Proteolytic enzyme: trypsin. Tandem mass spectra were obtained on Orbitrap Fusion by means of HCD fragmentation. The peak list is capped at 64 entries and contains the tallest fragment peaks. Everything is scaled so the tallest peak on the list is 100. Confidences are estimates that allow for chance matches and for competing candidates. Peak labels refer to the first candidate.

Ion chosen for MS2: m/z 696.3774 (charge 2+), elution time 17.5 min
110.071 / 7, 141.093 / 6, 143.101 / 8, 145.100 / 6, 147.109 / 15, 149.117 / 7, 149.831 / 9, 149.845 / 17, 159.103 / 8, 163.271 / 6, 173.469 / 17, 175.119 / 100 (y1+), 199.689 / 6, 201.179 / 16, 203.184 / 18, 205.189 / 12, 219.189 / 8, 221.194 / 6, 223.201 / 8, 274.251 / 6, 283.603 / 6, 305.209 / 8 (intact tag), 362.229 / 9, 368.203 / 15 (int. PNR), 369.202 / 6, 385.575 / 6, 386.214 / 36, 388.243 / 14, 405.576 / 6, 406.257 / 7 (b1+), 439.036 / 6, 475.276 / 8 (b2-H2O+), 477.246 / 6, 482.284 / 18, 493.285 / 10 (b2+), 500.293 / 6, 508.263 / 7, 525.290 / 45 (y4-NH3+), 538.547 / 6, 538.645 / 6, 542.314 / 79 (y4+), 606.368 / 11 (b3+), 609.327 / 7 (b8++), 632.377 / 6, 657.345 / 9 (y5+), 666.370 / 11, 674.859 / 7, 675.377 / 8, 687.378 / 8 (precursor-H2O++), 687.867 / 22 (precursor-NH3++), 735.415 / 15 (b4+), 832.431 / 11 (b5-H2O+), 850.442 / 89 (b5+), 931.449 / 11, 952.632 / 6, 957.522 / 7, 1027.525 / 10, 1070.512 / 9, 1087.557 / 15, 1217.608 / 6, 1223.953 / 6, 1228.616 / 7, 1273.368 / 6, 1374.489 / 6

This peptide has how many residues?
Residue count: 9.

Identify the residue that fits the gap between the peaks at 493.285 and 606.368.
gap=113.083; residue=leucine or isoleucine (L/I); residue mass=113.084

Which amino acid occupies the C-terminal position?
Arginine (R)

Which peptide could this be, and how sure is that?
(+304.21)-TSLEDPNRR - fairly high, 95%